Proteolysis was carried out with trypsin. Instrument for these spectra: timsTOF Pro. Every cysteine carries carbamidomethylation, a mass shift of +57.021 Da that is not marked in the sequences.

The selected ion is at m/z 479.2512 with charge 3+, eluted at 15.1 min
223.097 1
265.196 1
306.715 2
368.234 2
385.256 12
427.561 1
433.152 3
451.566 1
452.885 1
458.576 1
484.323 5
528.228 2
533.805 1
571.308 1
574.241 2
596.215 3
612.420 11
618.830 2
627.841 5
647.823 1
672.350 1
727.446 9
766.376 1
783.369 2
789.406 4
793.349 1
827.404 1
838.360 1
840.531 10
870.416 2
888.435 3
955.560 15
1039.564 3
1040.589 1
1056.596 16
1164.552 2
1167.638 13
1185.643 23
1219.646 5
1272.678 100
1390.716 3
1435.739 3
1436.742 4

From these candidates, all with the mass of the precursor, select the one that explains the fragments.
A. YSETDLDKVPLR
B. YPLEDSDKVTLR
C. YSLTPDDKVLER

Candidate A. Tally of matched b and y ions: 11 for A, 1 for B and 2 for C.

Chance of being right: 99%
Matched peaks: {"385.256": "y3", "484.323": "y4", "612.420": "y5", "306.715": "y5++", "727.446": "y6", "840.531": "y7", "955.560": "y8", "1056.596": "y9", "1185.643": "y10", "1272.678": "y11", "596.215": "b5", "368.234": "y3-NH3", "1039.564": "y9-NH3", "1167.638": "y10-H2O", "627.841": "y11-H2O++", "1435.739": "precursor", "1436.742": "precursor 13C"}